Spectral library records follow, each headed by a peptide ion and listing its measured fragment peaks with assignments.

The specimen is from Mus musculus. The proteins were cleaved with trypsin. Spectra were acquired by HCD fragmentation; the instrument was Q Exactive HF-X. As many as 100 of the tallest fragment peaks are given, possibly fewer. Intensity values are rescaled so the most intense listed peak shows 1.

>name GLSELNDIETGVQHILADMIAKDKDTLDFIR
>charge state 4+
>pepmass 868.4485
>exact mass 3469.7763
m/z | Relative intensity | Annotation
----- | ----- | -----
240.135 | 0.33 | b3-H2O
242.150 | 0.20 | 
243.132 | 0.17 | int. EL
258.145 | 0.35 | b3
276.134 | 0.08 | 
283.143 | 0.09 | 
312.155 | 0.15 | int. LSE-H2O
330.167 | 0.25 | int. LSE
341.183 | 0.13 | 
343.162 | 0.54 | int. LND
369.178 | 0.47 | b4-H2O
387.188 | 0.32 | b4
435.273 | 0.49 | y3
454.192 | 0.10 | 
472.204 | 0.13 | int. ELND
472.277 | 0.17 | a5
482.265 | 0.15 | b5-H2O
500.275 | 0.12 | b5
542.215 | 0.07 | 
550.304 | 0.12 | y4
551.288 | 0.07 | 
559.227 | 0.11 | 
579.276 | 0.06 | 
625.845 | 0.14 | y10++
661.363 | 0.20 | y11++
689.821 | 0.09 | 
690.315 | 0.09 | 
764.434 | 0.39 | y6
765.424 | 0.24 | 
768.419 | 0.12 | 
783.426 | 0.29 | y13++
834.448 | 0.56 | 
877.463 | 0.67 | 
879.462 | 0.44 | y7
915.161 | 0.57 | 
953.503 | 0.61 | 
991.198 | 0.54 | y26+++
991.511 | 1.00 | 
1007.552 | 0.43 | y8
1029.219 | 0.50 | 
1029.539 | 0.57 | 
1058.066 | 0.45 | y18++
1101.235 | 0.25 | 
1122.115 | 0.35 | y19++
1122.589 | 0.93 | y9
1200.156 | 0.42 | y21++
1250.673 | 0.81 | y10
1315.190 | 0.50 | y23++
1321.706 | 0.35 | y11
1429.735 | 0.16 | 
1430.719 | 0.10 | 
1434.788 | 0.13 | y12
1486.752 | 0.09 | 
1565.817 | 0.09 | y13
1680.840 | 0.08 | y14
1751.904 | 0.09 | y15
1864.996 | 0.10 | y16
1866.940 | 0.07 | 
Certainty: 99%